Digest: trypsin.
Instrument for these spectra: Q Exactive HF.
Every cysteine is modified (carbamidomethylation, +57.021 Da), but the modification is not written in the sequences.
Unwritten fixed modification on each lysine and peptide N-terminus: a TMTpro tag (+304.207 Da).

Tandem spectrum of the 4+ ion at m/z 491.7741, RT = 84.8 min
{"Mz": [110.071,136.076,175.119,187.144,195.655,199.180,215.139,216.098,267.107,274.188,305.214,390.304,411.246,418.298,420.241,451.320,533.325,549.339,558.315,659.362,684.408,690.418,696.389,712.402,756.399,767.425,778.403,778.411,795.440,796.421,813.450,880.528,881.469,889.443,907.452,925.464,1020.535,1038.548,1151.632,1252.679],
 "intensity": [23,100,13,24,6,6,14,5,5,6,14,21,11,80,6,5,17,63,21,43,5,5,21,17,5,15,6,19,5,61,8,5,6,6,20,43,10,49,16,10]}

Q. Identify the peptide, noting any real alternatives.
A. IMYTILEHTFHVR (confidence 99%)

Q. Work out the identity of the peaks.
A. 175.119 -> y(1) +R; 274.188 -> y(2) +V; 411.246 -> y(3) +H; 558.315 -> y(4) +F; 659.362 -> y(5) +T; 796.421 -> y(6) +H; 925.464 -> y(7) +E; 1038.548 -> y(8) +L; 1151.632 -> y(9) +I; 1252.679 -> y(10) +T; 418.298 -> b(1) +I; 549.339 -> b(2) +M; 712.402 -> b(3) +Y; 813.450 -> b(4) +T; 778.411 -> y(6)-H2O; 907.452 -> y(7)-H2O; 1020.535 -> y(8)-H2O; 795.440 -> b(4)-H2O; 390.304 -> a(1); 684.408 -> a(3); 187.144 -> internal-TI-CO; 215.139 -> internal-TI; 267.107 -> internal-EH; 110.071 -> imm(H); 136.076 -> imm(Y); 305.214 -> intact tag

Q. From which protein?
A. Glycine--tRNA ligase (Gars1, Q5I0G4), residues 573 to 585.